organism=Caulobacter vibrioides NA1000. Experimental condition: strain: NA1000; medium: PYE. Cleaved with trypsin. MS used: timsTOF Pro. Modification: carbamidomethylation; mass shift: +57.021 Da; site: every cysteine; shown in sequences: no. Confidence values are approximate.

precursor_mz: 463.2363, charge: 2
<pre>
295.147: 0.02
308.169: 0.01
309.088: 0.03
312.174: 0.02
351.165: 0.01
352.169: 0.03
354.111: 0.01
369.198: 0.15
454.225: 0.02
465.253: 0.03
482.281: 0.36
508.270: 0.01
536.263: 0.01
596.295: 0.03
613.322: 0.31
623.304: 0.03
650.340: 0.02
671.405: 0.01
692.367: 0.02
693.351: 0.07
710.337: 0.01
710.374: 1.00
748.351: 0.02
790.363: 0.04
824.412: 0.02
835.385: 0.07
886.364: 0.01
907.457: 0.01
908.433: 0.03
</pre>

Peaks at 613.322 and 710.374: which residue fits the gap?
The residue matching the gap of 97.052 is proline (P), residue mass 97.053.

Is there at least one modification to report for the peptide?
Nope.

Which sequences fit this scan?
TNPMLGHR
Certainty: 0.99

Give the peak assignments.
y(2)-NH3 295.147
int LGH 308.169
y(2) 312.174
y(3)-NH3 352.169
y(3) 369.198
y(4)-NH3 465.253
y(4) 482.281
int PMLGH 536.263
y(5) 613.322
y(6)-NH3 693.351
y(6) 710.374
y(7) 824.412

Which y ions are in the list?
y2, y3, y4, y5, y6 and y7.

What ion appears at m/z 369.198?
The peak at m/z 369.198 is y(3): the last 3 residues (GHR), charge 1+.

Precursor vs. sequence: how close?
By calculation the m/z is 463.2373, which means an error of -2.1 ppm.

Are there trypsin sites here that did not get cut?
Missed cleavages: none.